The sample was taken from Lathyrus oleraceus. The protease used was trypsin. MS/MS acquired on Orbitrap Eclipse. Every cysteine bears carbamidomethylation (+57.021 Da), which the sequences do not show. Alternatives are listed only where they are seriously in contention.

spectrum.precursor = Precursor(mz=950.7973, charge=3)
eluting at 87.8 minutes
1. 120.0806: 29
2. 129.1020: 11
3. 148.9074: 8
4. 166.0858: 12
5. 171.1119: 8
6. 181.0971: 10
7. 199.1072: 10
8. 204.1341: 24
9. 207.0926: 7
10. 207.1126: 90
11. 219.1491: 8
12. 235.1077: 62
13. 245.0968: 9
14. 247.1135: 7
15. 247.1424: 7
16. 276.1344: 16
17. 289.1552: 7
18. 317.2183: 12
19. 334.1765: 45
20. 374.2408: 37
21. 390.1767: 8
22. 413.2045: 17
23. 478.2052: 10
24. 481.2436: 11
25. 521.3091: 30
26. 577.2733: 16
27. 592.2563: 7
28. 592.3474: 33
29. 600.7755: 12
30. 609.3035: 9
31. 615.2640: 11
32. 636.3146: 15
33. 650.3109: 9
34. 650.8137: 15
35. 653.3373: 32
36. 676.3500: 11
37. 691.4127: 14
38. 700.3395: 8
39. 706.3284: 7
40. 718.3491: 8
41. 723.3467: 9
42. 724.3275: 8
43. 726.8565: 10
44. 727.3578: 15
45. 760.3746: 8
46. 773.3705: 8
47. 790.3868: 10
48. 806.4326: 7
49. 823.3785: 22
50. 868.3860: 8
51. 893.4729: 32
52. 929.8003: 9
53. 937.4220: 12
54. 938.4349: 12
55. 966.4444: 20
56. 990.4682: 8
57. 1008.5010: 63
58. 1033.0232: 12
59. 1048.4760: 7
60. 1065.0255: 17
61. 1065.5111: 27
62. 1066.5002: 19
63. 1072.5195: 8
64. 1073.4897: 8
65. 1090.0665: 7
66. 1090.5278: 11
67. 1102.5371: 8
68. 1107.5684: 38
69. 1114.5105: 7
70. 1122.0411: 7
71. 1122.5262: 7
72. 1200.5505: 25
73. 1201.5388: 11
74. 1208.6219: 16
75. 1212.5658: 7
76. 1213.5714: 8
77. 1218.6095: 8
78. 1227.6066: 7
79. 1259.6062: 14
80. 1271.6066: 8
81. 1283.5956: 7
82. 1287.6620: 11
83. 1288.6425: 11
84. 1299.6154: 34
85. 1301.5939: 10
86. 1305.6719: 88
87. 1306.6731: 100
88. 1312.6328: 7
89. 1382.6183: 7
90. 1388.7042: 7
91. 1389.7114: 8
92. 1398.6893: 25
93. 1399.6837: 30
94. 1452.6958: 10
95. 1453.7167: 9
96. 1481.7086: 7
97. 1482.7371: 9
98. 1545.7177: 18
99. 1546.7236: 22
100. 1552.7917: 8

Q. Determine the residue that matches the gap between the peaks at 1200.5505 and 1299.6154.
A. Gap: 99.0649 | Match: valine (V) | Residue mass: 99.0684

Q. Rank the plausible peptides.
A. SFVFQNPDHQVVM(+15.99)PTVDSDVAFGLGK
Match probability: 99%
Other possibilities: none

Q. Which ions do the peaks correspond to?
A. y13+ isotope at 1306.6731, a2+ at 207.1126, y13+ at 1305.6719, y10+ at 1008.5010, b2+ at 235.1077, b3+ at 334.1765, y11+ at 1107.5684, y4+ at 374.2408, b11+ at 1299.6154, y6+ at 592.3474, y13++ at 653.3373, y9+ at 893.4729, y5+ at 521.3091, b12+ isotope at 1399.6837, imm(F) at 120.0806, b10+ at 1200.5505, b12+ at 1398.6893, y2+ at 204.1341, b13+ isotope at 1546.7236, b13+ at 1545.7177, internal PTVD at 413.2045, internal FQ at 276.1344, y12+ at 1208.6219, internal PDHQV at 577.2733, y14++ isotope at 727.3578, y7+ at 691.4127, b10++ at 600.7755, y3+ at 317.2183, y13-H2O+ at 1287.6620, y13-NH3+ at 1288.6425, internal PTVDSD at 615.2640, y1-H2O+ at 129.1020, b4+ at 481.2436, internal PT at 199.1072, internal PT-H2O at 181.0971, internal PDHQ at 478.2052, y14++ at 726.8565, y14+ at 1452.6958, b6+ at 723.3467, internal M(+15.99)P at 245.0968, b5+ at 609.3035, b11++ at 650.3109, internal FV-CO at 219.1491, internal VA at 171.1119, y14-NH3++ at 718.3491, y14-CH4SO+ isotope at 1389.7114, internal FQN at 390.1767, internal FV at 247.1424, internal VM(+15.99) at 247.1135, y14-CH4SO+ at 1388.7042

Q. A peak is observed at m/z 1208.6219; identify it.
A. Ion: y12+. m/z: 1208.6219. Corresponds to the last 12 residues (TVDSDVAFGLGK), charge 1+.

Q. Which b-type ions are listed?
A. b2, b3, b4, b5, b6, b10, b11, b12 and b13.

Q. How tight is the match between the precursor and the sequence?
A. The error is +0.2 ppm relative to the theoretical m/z of 950.7971.